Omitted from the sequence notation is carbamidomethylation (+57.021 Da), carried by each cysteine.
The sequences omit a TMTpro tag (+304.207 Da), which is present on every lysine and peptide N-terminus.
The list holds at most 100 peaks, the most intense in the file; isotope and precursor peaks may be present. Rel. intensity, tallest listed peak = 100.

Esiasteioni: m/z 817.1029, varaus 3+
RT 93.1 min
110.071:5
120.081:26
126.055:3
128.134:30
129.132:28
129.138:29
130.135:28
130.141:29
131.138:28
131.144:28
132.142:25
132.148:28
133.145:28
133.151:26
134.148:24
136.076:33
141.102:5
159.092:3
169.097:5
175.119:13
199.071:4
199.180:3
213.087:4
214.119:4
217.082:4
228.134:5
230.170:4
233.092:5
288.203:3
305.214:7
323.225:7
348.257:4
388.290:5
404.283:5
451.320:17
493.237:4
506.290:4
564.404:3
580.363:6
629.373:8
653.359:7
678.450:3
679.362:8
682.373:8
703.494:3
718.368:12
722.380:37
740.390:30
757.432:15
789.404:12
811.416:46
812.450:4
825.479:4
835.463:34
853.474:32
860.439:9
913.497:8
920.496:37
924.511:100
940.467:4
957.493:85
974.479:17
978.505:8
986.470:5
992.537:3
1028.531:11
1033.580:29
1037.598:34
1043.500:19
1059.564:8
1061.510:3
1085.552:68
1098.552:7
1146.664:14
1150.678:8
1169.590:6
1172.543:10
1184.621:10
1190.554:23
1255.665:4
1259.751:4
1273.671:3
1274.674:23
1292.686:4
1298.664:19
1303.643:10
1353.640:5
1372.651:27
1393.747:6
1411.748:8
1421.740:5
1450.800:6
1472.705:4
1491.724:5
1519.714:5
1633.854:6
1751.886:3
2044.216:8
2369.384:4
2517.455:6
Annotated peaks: 175.12 = y1, 288.20 = y2, 629.37 = y5, 757.43 = y6, 920.50 = y7, 1033.58 = y8, 1146.66 = y9, 1259.75 = y10, 404.28 = b1, 682.37 = b3, 811.42 = b4, 974.48 = b5, 1061.51 = b6, 1190.55 = b7, 1303.64 = b8, 957.49 = y15-NH3(2+), 1043.50 = b6-H2O, 1172.54 = b7-H2O, 136.08 = immonium Y, 305.21 = cleaved tag, 128.13 = reporter, 129.13 = reporter, 129.14 = reporter, 130.14 = reporter, 130.14 = reporter, 131.14 = reporter, 131.14 = reporter, 132.14 = reporter, 132.15 = reporter, 133.15 = reporter, 133.15 = reporter, 134.15 = reporter
Putative IDs:
* VDYEYSELLLYQNQVLR 99%
Monoisotopic mass: 2448.2861 Da
Intensity explained: 49%
Backbone bonds with an ion: 13 of 16
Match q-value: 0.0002
Source protein: N(alpha)-acetyltransferase 15, NatA auxiliary subunit (Naa15, D3ZD89)
Location: 185-201
Residues whose order the peaks leave open: D2-Y3, N13-V15

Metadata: This one is from Rattus norvegicus. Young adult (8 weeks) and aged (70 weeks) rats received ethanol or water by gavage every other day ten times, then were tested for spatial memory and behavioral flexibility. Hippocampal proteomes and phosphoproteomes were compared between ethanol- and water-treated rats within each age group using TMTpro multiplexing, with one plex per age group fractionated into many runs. Experimental condition: material: hippocampus; time: aged (70 weeks old at start); tmt mix: ethanol gavage and water gavage rats; fraction: 23. The protein sample was treated with trypsin for digestion. Instrument for these spectra: Q Exactive HF.